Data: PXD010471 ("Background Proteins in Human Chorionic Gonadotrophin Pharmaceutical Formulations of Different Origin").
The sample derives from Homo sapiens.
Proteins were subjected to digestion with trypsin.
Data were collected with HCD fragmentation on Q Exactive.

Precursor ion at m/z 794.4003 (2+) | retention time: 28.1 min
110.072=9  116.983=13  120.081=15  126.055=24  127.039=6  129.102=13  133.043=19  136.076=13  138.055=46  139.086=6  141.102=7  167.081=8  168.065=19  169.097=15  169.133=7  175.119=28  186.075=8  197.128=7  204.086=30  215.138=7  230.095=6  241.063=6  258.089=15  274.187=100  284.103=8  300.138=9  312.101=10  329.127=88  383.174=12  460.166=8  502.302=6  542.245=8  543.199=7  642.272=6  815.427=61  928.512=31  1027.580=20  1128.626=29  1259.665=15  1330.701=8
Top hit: C(cam)PAMTVLPSEIDVR
Assignment confidence: near certain
Next best: none in contention
Modifications: carbamidomethylation on C1 | Formula: C67H114N18O22S2 | Calculated mass: 1586.7796 Da | Precursor mass error: +4.0 ppm | Share of listed intensity explained: 64% | Backbone bonds with an ion: 9 of 13 | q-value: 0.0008 | Precursor neutral mass: 1586.786 Da | Order not fixed by the main ion series: C1-P2, P8-E10, I11-D12
Fragment assignments: 133.043 a1, 141.102 internal-PA-CO, 169.097 internal-PA, 175.119 y1, 230.095 a2, 258.089 b2, 274.187 y2, 300.138 internal-PAM, 329.127 b3, 460.166 b4, 502.302 y4, 542.245 internal-PSEID, 543.199 b5-H2O, 642.272 b6-H2O, 815.427 y7, 928.512 y8, 1027.580 y9, 1128.626 y10, 1259.665 y11, 1330.701 y12